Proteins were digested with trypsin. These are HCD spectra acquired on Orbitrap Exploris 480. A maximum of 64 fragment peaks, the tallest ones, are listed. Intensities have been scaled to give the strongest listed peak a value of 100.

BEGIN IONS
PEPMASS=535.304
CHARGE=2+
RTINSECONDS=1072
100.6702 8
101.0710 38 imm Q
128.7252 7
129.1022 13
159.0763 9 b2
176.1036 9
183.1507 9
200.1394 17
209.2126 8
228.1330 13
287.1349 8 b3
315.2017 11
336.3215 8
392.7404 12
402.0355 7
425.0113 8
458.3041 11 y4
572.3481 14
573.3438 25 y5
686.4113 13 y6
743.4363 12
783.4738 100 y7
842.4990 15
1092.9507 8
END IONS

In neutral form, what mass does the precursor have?
1068.593 Da, from (m/z − 1.00728) × 2.

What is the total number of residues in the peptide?
Length: 10 residues.

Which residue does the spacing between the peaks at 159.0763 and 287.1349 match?
gap=128.0586; residue=glutamine (Q); residue mass=128.0586

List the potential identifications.
TGQPIDVIAR (confidence 0.99)

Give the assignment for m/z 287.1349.
mz=287.1349; ion=b3; description=the first 3 residues (TGQ), charge 1+